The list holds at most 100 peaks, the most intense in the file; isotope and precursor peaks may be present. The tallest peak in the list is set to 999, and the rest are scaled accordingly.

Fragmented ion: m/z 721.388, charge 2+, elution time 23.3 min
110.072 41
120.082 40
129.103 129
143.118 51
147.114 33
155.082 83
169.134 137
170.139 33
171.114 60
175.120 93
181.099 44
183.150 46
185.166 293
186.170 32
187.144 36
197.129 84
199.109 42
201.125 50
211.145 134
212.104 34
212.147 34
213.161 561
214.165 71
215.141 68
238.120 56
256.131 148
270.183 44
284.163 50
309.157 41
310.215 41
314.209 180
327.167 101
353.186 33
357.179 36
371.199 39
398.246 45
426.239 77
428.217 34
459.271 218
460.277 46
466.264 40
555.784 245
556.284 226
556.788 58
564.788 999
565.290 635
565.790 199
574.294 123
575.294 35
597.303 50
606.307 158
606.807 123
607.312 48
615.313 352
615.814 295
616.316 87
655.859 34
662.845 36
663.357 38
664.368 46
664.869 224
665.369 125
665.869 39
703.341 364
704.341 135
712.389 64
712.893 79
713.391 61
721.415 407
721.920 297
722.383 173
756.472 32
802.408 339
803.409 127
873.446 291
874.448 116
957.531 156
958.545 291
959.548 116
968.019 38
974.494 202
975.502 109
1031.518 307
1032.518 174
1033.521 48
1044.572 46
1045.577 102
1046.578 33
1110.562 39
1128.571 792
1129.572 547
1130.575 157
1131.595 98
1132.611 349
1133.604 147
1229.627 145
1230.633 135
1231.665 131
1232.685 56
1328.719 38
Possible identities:
1. VLTPGTAVEDGNLR (99%)
Modifications: none; Molecular formula: C61H104N18O22; Calculated monoisotopic mass: 1440.7573 Da; Matched intensity: 71%; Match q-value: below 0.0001; Source protein: DNA mismatch repair protein MutS (mutS, A0A4P6HQQ4); Protein positions: 112-125
Matched peaks:
175.120 → y1 +R
459.271 → y4 +GNL
574.294 → y5 +D
703.341 → y6 +E
802.408 → y7 +V
873.446 → y8 +A
974.494 → y9 +T
1031.518 → y10 +G
1128.571 → y11 +P
564.788 → y11(2+)
1229.627 → y12 +T
615.313 → y12(2+)
213.161 → b2 +VL
314.209 → b3 +T
428.217 → y8-18(2+)
1110.562 → y11-18
555.784 → y11-18(2+)
606.307 → y12-18(2+)
662.845 → y13-18(2+)
185.166 → a2
712.389 → p-18(2+)
143.118 → int AV-28
155.082 → int PG
171.114 → int AV
181.099 → int TP-18
187.144 → int LT-28
197.129 → int LT-18
199.109 → int TP
215.141 → int LT
238.120 → int TPG-18
256.131 → int TPG
327.167 → int PGTA
357.179 → int TPGT
426.239 → int PGTAV
186.170 → a2 M+1
214.165 → b2 M+1
460.277 → y4 M+1
556.284 → y11-18(2+) M+1
556.788 → y11-18(2+) M+2
565.290 → y11(2+) M+1
565.790 → y11(2+) M+2
575.294 → y5 M+1
606.807 → y12-18(2+) M+1
607.312 → y12-18(2+) M+2
615.814 → y12(2+) M+1
616.316 → y12(2+) M+2
704.341 → y6 M+1
712.893 → p-18(2+) M+1
713.391 → p-18(2+) M+2
803.409 → y7 M+1
874.448 → y8 M+1
975.502 → y9 M+1
1032.518 → y10 M+1
1033.521 → y10 M+2
1129.572 → y11 M+1
1130.575 → y11 M+2
1230.633 → y12 M+1

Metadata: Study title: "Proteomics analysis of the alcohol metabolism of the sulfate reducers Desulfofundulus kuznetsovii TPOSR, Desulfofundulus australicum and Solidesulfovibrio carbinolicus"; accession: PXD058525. The sample: material: cells; genotype: wild type; treatment: electron donor: methanol; dose: 20 mM; medium: sulfate basal medium with cobalt and vitamin B12; time: mid-exponential phase. Peptides were produced with trypsin as the protease. Fragmentation: HCD; instrument: Orbitrap Exploris 480.